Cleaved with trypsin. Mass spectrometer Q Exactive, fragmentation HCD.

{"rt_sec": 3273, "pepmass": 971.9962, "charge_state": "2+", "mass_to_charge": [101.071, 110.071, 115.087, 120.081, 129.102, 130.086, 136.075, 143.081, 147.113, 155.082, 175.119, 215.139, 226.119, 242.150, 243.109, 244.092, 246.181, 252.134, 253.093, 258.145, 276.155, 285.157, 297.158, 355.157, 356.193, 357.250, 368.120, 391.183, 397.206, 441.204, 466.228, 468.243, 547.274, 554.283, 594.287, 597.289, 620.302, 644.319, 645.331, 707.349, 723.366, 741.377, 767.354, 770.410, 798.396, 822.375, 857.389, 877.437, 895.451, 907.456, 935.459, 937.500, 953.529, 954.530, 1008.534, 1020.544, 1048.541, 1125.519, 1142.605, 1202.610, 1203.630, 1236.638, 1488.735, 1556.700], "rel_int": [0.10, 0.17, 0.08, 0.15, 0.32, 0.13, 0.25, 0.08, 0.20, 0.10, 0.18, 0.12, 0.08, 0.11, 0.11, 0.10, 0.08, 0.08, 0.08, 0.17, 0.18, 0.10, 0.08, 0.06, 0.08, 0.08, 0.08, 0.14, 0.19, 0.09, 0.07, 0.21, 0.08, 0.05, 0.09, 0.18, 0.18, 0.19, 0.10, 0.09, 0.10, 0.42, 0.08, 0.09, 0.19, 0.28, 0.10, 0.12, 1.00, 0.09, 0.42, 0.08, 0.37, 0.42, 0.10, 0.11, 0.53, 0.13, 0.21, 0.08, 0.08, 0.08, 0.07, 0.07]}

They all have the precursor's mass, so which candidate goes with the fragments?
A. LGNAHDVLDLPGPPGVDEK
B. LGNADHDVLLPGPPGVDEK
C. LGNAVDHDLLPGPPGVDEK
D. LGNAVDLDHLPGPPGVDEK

C
The b and y ion matches total 16 for A, 15 for B, 18 for C and 15 for D.

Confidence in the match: 99%
Annotation: imm(H) = 110.071, y1-H2O = 129.102, y1-NH3 = 130.086, y1 = 147.113, int PG = 155.082, int GNA = 243.109, int PGP = 252.134, int DH = 253.093, y2-H2O = 258.145, y2 = 276.155, b3 = 285.157, b4 = 356.193, int DHD = 368.120, y3 = 391.183, int PPGVD = 466.228, y5 = 547.274, y6 = 644.319, b7 = 707.349, y7-H2O = 723.366, y7 = 741.377, y8 = 798.396, b8 = 822.375, y9-H2O = 877.437, y9 = 895.451, b9 = 935.459, y10 = 1008.534, a10 = 1020.544, b10 = 1048.541, b12 = 1202.610, y12 = 1236.638, y14 = 1488.735